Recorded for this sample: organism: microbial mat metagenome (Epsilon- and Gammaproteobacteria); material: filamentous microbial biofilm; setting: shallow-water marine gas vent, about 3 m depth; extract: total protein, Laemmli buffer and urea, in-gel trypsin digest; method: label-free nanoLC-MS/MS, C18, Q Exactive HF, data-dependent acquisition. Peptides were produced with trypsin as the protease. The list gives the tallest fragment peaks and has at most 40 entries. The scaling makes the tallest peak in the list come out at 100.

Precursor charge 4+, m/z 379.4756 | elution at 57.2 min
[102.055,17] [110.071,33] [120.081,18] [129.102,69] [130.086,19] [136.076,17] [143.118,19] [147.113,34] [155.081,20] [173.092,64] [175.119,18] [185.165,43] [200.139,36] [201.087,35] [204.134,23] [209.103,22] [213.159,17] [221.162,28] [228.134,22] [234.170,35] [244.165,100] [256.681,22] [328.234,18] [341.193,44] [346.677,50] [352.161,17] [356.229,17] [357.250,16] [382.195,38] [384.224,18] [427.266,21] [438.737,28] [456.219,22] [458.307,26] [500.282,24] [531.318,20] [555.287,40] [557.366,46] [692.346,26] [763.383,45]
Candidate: IKNIAVIAHVDHGK
Posterior probability: 0.99
Bond coverage: 9 of 13
Peak annotations:
| m/z | ion |
|---|---|
| 110.071 | immonium H |
| 129.102 | y1-H2O |
| 130.086 | y1-NH3 |
| 147.113 | y1 |
| 204.134 | y2 |
| 328.234 | a3 |
| 341.193 | y3 |
| 346.677 | y6^2 |
| 352.161 | int. HVD |
| 356.229 | b3 |
| 382.195 | y7^2 |
| 427.266 | int. KNIA |
| 438.737 | y8^2 |
| 456.219 | y4 |
| 555.287 | y5 |
| 692.346 | y6 |
| 763.383 | y7 |